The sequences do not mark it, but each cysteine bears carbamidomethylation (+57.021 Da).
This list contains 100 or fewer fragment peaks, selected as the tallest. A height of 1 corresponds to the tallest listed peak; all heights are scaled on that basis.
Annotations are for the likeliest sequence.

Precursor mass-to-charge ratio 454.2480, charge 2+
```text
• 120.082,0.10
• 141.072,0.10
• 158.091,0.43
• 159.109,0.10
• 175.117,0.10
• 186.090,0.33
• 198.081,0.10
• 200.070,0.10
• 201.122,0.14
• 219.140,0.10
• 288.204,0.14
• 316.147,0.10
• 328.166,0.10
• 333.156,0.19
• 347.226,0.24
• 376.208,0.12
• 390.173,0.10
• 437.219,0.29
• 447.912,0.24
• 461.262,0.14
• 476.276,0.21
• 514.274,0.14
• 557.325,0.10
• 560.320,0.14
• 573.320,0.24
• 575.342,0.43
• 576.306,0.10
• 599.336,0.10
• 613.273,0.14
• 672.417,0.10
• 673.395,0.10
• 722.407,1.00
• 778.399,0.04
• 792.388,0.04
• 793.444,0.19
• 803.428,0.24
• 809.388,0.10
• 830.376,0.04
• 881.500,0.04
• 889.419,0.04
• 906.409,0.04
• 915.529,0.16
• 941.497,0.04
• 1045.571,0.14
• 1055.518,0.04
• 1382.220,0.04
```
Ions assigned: y3 +ISK = 347.226 | y4 +E = 476.276 | y5 +V = 575.342 | y6 +F = 722.407 | y7 +A = 793.444 | b2 +NA = 186.090 | b3 +F = 333.156 | y5-H2O = 557.325 | a2 = 158.091 | int. IS = 201.122 | Imm-F = 120.082
Ranking:
1. NAFVEISK - very strong
Modified residues: none | Formula: C41H66N10O13 | Calculated monoisotopic mass: 906.4811 Da | Cleavages seen: 5 of 7 | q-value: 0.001 | From protein: Protein translocase subunit SecA (LOC101515753, A0A1S3E3J7) | Observed mass: 906.481 Da | Order not shown by the fragments: I6-K8

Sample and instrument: In terms of species, the sample is from Cicer arietinum. The peptides come from proteins digested with trypsin. What were the spectra measured on? TripleTOF 6600.